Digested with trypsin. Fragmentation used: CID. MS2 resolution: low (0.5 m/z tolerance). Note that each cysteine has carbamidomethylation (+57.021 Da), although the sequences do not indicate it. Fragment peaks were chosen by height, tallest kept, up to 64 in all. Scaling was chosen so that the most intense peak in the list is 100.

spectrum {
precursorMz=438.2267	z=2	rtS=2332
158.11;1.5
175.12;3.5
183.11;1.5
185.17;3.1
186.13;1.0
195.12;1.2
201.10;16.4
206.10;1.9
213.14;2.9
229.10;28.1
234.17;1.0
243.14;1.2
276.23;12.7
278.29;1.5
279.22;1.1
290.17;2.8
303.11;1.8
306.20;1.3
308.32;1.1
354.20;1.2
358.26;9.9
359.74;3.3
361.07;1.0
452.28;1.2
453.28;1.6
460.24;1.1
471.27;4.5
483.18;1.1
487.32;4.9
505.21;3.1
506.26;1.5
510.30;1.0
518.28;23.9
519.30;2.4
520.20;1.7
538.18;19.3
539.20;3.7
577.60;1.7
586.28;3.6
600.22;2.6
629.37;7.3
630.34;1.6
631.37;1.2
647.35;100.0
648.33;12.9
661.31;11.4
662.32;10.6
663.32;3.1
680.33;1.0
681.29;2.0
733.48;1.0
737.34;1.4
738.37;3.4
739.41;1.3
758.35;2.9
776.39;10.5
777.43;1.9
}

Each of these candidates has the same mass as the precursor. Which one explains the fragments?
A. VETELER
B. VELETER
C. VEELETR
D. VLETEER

VEELETR, option C. Matched ions (b and y): 4 for A, 5 for B, 9 for C and 4 for D.

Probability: 0.99
Peak assignments: y1 (175.12) | a2 (201.10) | b2 (229.10) | y2 (276.23) | b3 (358.26) | b4 (471.27) | y4 (518.28) | y4 M+1 (519.30) | b5 (600.22) | y5-H2O (629.37) | y5 (647.35) | y5 M+1 (648.33) | y6-H2O (758.35) | y6 (776.39) | y6 M+1 (777.43)